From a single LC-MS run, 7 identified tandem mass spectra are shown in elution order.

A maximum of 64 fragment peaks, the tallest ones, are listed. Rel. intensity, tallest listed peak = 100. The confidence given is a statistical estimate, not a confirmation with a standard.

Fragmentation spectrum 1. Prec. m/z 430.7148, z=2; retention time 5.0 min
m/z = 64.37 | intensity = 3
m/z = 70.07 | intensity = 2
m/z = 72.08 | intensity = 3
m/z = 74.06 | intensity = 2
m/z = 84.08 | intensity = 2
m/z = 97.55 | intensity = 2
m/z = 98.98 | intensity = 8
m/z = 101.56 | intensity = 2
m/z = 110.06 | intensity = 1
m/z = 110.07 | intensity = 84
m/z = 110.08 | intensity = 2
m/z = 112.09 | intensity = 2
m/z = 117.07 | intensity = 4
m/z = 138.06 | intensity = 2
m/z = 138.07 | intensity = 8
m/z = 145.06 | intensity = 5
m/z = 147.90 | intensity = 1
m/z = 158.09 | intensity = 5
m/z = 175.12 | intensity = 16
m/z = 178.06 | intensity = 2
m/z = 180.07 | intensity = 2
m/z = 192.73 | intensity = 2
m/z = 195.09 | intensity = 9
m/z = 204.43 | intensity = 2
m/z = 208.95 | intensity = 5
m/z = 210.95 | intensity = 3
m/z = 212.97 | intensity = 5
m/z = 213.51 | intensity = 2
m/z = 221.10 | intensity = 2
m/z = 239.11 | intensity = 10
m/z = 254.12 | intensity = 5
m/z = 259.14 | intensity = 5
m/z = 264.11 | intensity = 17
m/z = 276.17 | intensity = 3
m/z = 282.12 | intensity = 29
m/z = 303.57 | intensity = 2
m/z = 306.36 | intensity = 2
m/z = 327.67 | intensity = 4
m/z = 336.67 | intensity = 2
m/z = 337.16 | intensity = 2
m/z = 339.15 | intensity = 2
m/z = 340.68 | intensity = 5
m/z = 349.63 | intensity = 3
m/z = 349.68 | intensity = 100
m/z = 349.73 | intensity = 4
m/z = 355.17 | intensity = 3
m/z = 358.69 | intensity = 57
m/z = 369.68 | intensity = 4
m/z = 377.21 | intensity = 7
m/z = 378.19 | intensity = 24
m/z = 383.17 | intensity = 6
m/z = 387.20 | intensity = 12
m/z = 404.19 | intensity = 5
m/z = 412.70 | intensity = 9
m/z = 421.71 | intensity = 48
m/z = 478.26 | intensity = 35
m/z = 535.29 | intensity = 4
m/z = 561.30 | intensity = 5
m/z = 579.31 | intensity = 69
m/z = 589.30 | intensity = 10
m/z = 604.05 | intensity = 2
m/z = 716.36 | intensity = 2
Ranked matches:
#1 SGHTTTTR (99%)
Formula: C33H57N13O14
Taxon: Bos taurus
Observed mass: 859.415 Da
Residues whose order the peaks leave open: none
Annotated peaks:
- 349.68: y6-H2O++
- 110.07: immonium H
- 579.31: y5+
- 358.69: y6++
- 421.71: prec-H2O++
- 478.26: y4+
- 282.12: b3+
- 378.19: y7-H2O++
- 264.11: b3-H2O+
- 175.12: y1+
- 387.20: y7++
- 239.11: internal HT
- 195.09: internal GH
- 377.21: y3+
- 383.17: b4+
- 158.09: y1-NH3+
- 561.30: y5-H2O+
- 254.12: a3+
- 145.06: b2+
- 259.14: y2-NH3+
- 117.07: a2+
- 276.17: y2+
- 355.17: a4+
- 716.36: y6+
- 221.10: internal HT-H2O
- 112.09: immonium R-NH3
- 74.06: immonium T

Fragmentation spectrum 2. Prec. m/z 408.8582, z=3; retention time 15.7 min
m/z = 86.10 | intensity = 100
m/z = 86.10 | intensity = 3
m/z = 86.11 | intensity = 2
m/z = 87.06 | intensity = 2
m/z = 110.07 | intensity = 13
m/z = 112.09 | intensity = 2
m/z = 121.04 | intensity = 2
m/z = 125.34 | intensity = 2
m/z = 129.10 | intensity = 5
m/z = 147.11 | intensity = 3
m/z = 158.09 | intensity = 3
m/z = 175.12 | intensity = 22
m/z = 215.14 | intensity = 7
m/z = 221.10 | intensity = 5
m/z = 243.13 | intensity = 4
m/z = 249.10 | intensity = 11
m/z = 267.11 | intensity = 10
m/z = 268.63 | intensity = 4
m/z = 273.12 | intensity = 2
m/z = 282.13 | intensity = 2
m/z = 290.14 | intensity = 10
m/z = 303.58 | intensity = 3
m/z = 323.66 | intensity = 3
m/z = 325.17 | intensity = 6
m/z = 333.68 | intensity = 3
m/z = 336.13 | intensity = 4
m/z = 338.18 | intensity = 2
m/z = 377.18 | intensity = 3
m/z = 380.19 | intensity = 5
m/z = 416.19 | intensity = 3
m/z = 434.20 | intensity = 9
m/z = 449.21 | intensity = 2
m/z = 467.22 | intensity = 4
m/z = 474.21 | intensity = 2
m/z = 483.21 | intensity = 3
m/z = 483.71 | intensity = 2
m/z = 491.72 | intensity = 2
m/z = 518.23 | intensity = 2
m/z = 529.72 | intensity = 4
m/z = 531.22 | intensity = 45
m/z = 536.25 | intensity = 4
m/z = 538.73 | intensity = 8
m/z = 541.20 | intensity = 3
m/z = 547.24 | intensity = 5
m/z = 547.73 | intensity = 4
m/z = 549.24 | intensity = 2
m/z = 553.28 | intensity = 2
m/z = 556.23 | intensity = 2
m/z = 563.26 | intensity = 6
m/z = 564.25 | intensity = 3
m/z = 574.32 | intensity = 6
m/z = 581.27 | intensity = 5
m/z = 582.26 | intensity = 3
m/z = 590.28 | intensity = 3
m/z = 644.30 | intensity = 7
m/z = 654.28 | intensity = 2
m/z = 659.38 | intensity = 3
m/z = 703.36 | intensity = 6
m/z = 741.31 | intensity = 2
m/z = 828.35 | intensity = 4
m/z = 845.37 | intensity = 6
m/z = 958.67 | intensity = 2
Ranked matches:
#1 IEHSNLD(-h2o)GSDR (90%)
Formula: C49H77N17O20
Taxon: Bos taurus
Observed mass: 1223.553 Da
Residues whose order the peaks leave open: none
Annotated peaks:
- 86.10: immonium L/I
- 531.22: y5+
- 175.12: y1+
- 110.07: immonium H
- 249.10: internal EH-H2O
- 290.14: y2+
- 267.11: internal EH
- 434.20: y4+
- 215.14: a2+
- 644.30: y6+
- 845.37: y8+
- 563.26: b5-H2O+
- 547.24: y10-H2O++
- 581.27: b5+
- 380.19: b3+
- 243.13: b2+
- 828.35: y8-NH3+
- 547.73: y10-NH3++
- 467.22: b4+
- 158.09: y1-NH3+
- 483.21: y9-NH3++
- 377.18: y3+
- 416.19: y4-H2O+
- 553.28: a5+
- 741.31: y7-NH3+
- 282.13: b5-H2O++
- 491.72: y9++
- 87.06: immonium N
- 556.23: y10++
- 449.21: b4-H2O+
- 273.12: y2-NH3+
- 112.09: immonium R-NH3

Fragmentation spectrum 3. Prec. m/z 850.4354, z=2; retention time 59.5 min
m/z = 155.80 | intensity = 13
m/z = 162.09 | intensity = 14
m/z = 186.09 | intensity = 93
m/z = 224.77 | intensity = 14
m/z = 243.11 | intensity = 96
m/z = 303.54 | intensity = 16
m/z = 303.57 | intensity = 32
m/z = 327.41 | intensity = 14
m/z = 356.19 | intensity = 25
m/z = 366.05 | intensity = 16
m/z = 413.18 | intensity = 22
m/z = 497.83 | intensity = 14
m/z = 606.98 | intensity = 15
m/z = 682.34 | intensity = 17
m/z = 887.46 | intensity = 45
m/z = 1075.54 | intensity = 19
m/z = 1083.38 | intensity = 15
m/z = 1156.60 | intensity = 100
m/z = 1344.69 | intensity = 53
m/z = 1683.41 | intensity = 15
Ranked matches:
#1 NAGISTPTAPNEWLTK (90%)
Formula: C75H118N20O25
Taxon: Bos taurus
Observed mass: 1698.856 Da
Residues whose order the peaks leave open: N1-A2, S5-T6, P7-A9, P10-K16
Annotated peaks:
- 1156.60: y10+
- 243.11: b3+
- 186.09: b2+
- 1344.69: y12+
- 887.46: y7+
- 356.19: b4+

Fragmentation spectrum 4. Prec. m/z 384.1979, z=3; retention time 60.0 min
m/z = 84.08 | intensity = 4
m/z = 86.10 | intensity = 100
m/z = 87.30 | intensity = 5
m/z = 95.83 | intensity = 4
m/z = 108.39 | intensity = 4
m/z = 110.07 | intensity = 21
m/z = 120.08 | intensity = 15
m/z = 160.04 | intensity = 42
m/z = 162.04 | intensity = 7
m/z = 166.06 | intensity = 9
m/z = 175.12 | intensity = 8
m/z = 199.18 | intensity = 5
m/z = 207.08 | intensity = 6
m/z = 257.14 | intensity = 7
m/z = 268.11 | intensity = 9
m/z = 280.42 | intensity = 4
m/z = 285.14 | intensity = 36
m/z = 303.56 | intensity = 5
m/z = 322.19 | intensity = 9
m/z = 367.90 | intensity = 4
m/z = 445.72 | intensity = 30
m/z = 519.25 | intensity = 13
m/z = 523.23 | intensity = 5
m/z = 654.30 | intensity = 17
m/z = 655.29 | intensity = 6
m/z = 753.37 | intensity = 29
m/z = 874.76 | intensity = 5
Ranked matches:
#1 IFHVNW(diox)FR (90%)
Formula: C56H75N15O12
Observed mass: 1149.572 Da
Residues whose order the peaks leave open: N5-W6
Annotated peaks:
- 86.10: immonium L/I
- 285.14: internal FH
- 445.72: y6++
- 753.37: y5+
- 110.07: immonium H
- 654.30: y4+
- 120.08: immonium F
- 519.25: y7++
- 322.19: y2+
- 175.12: y1+
- 257.14: internal FH-CO
- 523.23: y3-NH3+

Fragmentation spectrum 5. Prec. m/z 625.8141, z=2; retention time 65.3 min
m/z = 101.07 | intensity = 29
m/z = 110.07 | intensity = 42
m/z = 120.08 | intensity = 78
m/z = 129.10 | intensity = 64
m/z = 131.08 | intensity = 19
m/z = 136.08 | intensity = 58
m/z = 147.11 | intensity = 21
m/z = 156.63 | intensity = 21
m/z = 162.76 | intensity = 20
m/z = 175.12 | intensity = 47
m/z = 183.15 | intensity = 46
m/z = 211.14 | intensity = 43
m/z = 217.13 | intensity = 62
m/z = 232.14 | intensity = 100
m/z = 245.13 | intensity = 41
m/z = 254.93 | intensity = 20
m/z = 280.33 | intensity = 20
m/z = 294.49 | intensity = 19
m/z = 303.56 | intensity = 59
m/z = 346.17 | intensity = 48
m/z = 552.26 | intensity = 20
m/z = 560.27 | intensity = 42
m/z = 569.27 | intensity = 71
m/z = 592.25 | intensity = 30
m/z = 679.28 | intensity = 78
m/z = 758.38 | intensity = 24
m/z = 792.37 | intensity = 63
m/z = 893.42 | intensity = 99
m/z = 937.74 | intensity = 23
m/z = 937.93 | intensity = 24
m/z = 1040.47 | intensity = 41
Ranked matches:
#1 IPFTLSMNN(deam)GR (98%)
Formula: C54H87N15O17S
Taxon: Bos taurus
Observed mass: 1249.614 Da
Residues whose order the peaks leave open: M7-N9
Annotated peaks:
- 232.14: y2+
- 893.42: y8+
- 679.28: y6+
- 120.08: immonium F
- 569.27: y10++
- 792.37: y7+
- 217.13: internal PF-CO
- 346.17: internal PFT
- 175.12: y1+
- 183.15: a2+
- 211.14: b2+
- 560.27: y10-H2O++
- 245.13: internal PF
- 1040.47: y9+
- 592.25: y5+

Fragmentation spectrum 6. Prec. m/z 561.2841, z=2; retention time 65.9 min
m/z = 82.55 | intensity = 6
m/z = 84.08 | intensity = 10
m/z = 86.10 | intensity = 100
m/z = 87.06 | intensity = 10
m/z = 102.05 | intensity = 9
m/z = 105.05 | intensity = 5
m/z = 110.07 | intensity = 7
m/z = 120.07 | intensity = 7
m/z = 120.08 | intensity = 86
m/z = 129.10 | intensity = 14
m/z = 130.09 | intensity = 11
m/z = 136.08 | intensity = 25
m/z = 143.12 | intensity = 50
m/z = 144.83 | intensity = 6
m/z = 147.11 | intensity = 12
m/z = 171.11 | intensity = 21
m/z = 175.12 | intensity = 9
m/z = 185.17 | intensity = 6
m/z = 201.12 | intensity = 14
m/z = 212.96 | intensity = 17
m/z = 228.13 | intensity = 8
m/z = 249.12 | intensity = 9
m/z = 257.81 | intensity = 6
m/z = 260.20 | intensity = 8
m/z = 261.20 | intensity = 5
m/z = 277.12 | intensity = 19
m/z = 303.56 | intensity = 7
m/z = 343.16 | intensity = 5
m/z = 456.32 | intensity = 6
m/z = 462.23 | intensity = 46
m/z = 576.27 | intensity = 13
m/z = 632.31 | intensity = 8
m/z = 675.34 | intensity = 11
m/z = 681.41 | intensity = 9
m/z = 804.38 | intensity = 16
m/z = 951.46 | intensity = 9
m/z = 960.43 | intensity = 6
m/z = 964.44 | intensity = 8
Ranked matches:
#1 GLFEVNPW(diox)K (90%)
Formula: C53H76N12O15
Taxon: Bos taurus
Observed mass: 1120.554 Da
Residues whose order the peaks leave open: G1-L2, P7-W8
Annotated peaks:
- 86.10: immonium L/I
- 120.08: immonium F
- 143.12: a2+
- 462.23: y3+
- 171.11: b2+
- 277.12: internal FE
- 804.38: y6+
- 129.10: y1-H2O+
- 576.27: y4+
- 147.11: y1+
- 675.34: y5+
- 130.09: y1-NH3+
- 87.06: immonium N
- 84.08: immonium K-NH3
- 249.12: internal FE-CO
- 951.46: y7+
- 102.05: immonium E
- 343.16: internal EVN

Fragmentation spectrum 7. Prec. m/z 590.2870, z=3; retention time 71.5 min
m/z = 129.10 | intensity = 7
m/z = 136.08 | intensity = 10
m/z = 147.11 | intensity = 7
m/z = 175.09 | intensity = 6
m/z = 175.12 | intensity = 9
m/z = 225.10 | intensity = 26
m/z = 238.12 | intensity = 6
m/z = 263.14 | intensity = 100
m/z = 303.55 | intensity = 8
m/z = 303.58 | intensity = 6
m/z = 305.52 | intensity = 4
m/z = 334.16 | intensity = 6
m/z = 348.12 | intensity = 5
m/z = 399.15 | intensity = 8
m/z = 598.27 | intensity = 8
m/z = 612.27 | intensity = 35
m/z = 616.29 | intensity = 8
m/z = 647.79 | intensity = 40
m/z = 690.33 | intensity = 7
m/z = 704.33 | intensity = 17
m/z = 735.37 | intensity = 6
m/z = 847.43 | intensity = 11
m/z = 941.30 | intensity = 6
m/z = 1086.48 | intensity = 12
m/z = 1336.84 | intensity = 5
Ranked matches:
#1 SHC(pam)LLM(ox)GDAAHAIVPF (90%)
Formula: C78H121N21O22S2
Taxon: Bos taurus
Observed mass: 1767.839 Da
Residues whose order the peaks leave open: S1-H2, L4-A10, P15-F16
Annotated peaks:
- 263.14: y2+
- 647.79: b12++
- 612.27: b11++
- 225.10: b2+
- 704.33: b13++
- 1086.48: b10+
- 399.15: b3+

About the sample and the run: The sample was sourced from Bos taurus. Sample conditions: strain: German Holstein; material: kidney cortex and medulla; medium: total mixed ration, 15% crude protein. Enzyme: trypsin. Spectra from Q Exactive HF.